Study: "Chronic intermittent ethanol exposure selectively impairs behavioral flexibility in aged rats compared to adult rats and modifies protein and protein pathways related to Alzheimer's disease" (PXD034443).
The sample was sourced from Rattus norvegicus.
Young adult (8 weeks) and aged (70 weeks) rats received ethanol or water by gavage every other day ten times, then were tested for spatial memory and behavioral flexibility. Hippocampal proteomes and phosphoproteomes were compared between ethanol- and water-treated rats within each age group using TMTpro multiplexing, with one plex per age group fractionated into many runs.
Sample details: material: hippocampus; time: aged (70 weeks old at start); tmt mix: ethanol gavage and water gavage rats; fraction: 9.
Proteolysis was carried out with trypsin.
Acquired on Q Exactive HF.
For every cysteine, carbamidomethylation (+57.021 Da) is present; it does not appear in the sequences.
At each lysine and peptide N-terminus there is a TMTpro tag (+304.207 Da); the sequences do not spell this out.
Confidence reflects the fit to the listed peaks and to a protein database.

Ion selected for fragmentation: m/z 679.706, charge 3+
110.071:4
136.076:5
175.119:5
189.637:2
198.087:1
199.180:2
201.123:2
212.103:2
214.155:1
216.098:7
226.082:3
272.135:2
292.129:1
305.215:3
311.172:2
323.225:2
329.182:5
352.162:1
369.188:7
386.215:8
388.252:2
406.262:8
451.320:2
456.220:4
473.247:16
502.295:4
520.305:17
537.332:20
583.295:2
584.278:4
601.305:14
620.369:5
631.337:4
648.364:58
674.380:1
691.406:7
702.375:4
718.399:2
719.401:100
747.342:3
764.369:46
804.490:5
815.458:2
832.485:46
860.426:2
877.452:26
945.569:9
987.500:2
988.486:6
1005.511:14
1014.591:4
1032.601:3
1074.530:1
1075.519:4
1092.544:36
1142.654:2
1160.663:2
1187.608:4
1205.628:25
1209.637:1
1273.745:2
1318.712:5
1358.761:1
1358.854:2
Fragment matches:
mz,ion
719.401,b4
648.364,b3
764.369,y6
832.485,b5
1092.544,y9
877.452,y7
1205.628,y10
520.305,b2
473.247,y4
1005.511,y8
601.305,y5
945.569,b6
386.215,y3
406.262,b1
369.188,y3-NH3
691.406,a4
216.098,internal SQ
988.486,y8-NH3
1318.712,y11
175.119,y1
620.369,a3
804.490,a5
136.076,Y immonium
329.182,internal LSQ
502.295,b2-H2O
1187.608,y10-H2O
1075.519,y9-NH3
631.337,b3-NH3
584.278,y5-NH3
702.375,b4-NH3
1014.591,b7-H2O
456.220,y4-NH3
1032.601,b7
305.215,intact tag
747.342,y6-NH3
311.172,internal LSQ-H2O
1273.745,b9
815.458,b5-NH3
201.123,internal LS
987.500,y8-H2O
272.135,y2-NH3
1160.663,b8
860.426,y7-NH3
212.103,internal PN
1142.654,b8-H2O
583.295,y5-H2O
292.129,internal YQ
198.087,internal SQ-H2O
1074.530,y9-H2O
Interpretation: TNQAILSQLYQSPNR, confident
Modified residues: only the fixed ones
Monoisotopic mass: 2036.0975 Da
Measured neutral mass: 2036.096 Da